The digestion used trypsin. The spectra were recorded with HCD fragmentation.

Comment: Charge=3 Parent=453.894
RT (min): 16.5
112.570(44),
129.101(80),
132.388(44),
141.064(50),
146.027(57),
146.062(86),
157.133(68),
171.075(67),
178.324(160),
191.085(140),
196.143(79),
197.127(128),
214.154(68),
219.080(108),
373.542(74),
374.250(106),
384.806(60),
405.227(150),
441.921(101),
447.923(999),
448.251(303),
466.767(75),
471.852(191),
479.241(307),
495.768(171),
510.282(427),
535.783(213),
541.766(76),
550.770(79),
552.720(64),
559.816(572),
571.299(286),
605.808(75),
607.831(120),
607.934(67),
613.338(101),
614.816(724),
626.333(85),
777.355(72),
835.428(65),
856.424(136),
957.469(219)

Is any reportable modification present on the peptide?
None.

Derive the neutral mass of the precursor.
It is 1358.660 Da, since (m/z − 1.00728) × 3 gives that value.

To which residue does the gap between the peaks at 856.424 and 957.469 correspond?
They sit 101.045 apart, and that matches threonine (T) (residue mass 101.048).

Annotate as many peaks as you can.
129.101 = y1-H2O+, 191.085 = a2+, 219.080 = b2+, 374.250 = y3+, 479.241 = y8++, 535.783 = y9++, 571.299 = y10++, 605.808 = y11-H2O++, 614.816 = y11++, 626.333 = y5+, 856.424 = y7+, 957.469 = y8+

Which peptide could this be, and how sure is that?
- MSAITTEHDARK - 99%

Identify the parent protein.
Tyrosine--tRNA ligase (RHTO0S_04e00628g, A0A061ANA1, Rhodotorula toruloides), residues 150 to 161 (other genes whose proteins hold it: 2).

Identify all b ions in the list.
b2.

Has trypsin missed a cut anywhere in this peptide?
The missed-cleavage count is 1, with no cut after R11.

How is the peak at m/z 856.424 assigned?
m/z 856.424 is identified as y7+, representing the last 7 residues (TEHDARK), charge 1+.